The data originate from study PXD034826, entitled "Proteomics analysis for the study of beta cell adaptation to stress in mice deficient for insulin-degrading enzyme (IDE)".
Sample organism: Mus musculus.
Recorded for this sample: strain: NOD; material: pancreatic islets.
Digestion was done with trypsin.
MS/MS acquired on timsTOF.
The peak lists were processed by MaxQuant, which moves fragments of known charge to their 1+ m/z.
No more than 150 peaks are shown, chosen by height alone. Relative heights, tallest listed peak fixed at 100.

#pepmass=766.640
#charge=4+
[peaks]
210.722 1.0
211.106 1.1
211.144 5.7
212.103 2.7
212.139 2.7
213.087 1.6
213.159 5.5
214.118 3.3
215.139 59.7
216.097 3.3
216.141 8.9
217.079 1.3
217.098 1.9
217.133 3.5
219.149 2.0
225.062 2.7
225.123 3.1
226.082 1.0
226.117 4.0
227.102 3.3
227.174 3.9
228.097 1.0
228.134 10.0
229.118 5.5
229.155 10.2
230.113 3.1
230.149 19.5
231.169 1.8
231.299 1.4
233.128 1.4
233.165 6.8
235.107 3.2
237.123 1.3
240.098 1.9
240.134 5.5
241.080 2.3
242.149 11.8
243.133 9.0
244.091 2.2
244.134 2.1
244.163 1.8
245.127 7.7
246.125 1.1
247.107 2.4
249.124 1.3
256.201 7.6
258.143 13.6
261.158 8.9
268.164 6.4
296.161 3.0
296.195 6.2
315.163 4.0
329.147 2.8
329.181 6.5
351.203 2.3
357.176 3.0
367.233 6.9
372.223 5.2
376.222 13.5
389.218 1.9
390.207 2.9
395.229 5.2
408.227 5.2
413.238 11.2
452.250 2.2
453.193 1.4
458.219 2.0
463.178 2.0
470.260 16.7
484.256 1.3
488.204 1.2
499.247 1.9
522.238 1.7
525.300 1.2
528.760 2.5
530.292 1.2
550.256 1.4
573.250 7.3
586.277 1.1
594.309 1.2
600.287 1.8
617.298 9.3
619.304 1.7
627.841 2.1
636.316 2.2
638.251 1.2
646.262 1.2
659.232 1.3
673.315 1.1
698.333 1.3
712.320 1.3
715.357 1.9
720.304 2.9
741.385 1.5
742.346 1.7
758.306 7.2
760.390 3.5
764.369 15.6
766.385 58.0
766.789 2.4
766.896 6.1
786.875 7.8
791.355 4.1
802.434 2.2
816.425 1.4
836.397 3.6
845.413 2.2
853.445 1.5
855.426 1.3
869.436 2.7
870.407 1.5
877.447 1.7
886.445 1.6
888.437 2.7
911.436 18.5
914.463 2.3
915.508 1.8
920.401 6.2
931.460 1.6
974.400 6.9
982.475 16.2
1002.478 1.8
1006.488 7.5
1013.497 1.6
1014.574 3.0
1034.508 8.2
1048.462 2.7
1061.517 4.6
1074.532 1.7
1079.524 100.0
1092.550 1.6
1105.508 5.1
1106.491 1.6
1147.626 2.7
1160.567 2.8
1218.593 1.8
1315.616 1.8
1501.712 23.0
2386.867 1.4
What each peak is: y5 at 617.298 | y6 at 764.369 | y7 at 911.436 | y8 at 982.475 | y9 at 1079.524 | y23+++ at 869.436 | b2 at 258.143 | b3 at 329.181 | b4 at 458.219 | b5 at 573.250 | b6 at 720.304 | b7 at 791.355 | b8 at 920.401 | b9 at 1048.462 | b13 at 1501.712 | b14++ at 786.875 | b15++ at 836.397 | y9-H2O at 1061.517 | y10-H2O at 1160.567 | b2-H2O at 240.134 | b13-H2O++ at 742.346 | a2 at 230.149 | internal-PI at 211.144 | internal-VI at 213.159 | internal-IT at 215.139 | internal-QP at 226.117 | internal-VPA at 268.164 | internal-KDA at 315.163 | internal-AEQ at 329.147 | internal-AEDF at 463.178 | internal-PIKDA at 525.300 | internal-IT 13C at 216.141
Possible identities:
#1 (+57.02)-SLAEDFAEQPIKDAVITVPAFFNQAER | 0.75
Measured neutral mass: 3062.531 Da